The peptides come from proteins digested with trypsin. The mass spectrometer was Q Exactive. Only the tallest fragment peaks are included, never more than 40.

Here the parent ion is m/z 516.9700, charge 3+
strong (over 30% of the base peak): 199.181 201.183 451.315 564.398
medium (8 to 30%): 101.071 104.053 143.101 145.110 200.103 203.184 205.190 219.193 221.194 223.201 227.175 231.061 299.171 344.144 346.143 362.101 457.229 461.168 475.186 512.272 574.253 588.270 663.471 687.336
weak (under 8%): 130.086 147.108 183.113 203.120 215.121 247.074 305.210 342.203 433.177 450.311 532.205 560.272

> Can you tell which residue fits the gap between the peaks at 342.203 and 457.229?
It works out to 115.026, which fits aspartate (D) (residue mass 115.027).

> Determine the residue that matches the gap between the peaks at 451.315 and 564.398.
The spacing of 113.083 matches leucine or isoleucine (L/I), whose residue mass is 113.084.

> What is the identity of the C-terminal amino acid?
The residue is lysine (K).

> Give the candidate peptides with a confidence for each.
LIDDMVAQVLK(itraq8) (prob. 99%)

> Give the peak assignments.
  101.071 imm(Q)
  104.053 imm(M)
  199.181 a(2)
  200.103 internal-AQ
  227.175 b(2)
  231.061 internal-DD
  247.074 internal-DM
  299.171 internal-VAQ
  305.210 whole tag
  342.203 b(3)
  344.144 internal-IDD
  346.143 internal-DMV
  362.101 internal-DDM
  451.315 y(1)
  457.229 b(4)
  461.168 internal-DDMV
  475.186 internal-IDDM
  560.272 a(5)
  564.398 y(2)
  588.270 b(5)
  663.471 y(3)
  687.336 b(6)

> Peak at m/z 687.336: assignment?
Peak at m/z 687.336, assigned b(6): the first 6 residues (LIDDMV), charge 1+.